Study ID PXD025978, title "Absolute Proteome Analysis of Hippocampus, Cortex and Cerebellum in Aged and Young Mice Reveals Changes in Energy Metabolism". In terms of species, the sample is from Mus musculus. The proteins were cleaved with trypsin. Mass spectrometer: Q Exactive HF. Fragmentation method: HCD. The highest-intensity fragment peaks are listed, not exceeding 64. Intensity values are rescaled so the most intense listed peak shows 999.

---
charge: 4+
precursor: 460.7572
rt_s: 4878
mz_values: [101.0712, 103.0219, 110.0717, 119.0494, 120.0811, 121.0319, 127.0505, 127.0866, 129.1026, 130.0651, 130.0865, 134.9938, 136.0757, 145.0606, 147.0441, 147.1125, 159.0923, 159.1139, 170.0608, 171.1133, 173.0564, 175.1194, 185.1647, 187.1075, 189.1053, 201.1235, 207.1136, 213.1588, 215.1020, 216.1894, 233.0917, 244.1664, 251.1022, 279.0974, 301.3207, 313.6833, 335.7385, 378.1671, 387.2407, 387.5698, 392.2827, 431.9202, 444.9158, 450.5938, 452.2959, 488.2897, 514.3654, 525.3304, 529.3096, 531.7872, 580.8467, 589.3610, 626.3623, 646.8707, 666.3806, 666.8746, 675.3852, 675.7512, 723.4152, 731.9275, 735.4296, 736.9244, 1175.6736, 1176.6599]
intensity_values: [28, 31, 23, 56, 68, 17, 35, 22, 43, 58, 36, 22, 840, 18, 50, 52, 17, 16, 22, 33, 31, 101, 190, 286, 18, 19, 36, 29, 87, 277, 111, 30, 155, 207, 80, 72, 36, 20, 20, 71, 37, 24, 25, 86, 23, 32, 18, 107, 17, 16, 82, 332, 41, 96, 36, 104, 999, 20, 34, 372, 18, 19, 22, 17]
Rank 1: YDVIGDQEHLRLLLR (confidence 99%)
Chemical formula: C82H134N24O24
Precursor error: -0.3 ppm
Intensity explained: 75%
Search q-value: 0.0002
Protein match: Rap1 GTPase-activating protein 1 (Rap1gap, A2ALS5)
Protein positions: 118-132
Measured neutral mass: 1839.000 Da
Stretches of unproven order: Y1-D2, E8-H9
Peak labels:
| m/z | ion |
|---|---|
| 101.07 | Q immonium |
| 110.07 | H immonium |
| 136.08 | Y immonium |
| 145.06 | int. GD-CO |
| 171.11 | int. IG |
| 173.06 | int. GD |
| 175.12 | y1 |
| 185.16 | int. VI-CO |
| 187.11 | int. DV-CO |
| 213.16 | int. VI |
| 215.10 | int. DV |
| 251.10 | a2 |
| 279.10 | b2 |
| 335.74 | y5(2+) |
| 378.17 | b3 |
| 392.28 | y6(2+) |
| 450.59 | y11(3+) |
| 452.30 | y7-NH3(2+) |
| 488.29 | y12(3+) |
| 514.37 | y4 |
| 525.33 | y8(2+) |
| 580.85 | y9-NH3(2+) |
| 589.36 | y9(2+) |
| 646.87 | y10(2+) |
| 666.38 | y11-H2O(2+) |
| 666.87 | y11-NH3(2+) |
| 675.39 | y11(2+) |
| 723.42 | y12-NH3(2+) |
| 731.93 | y12(2+) |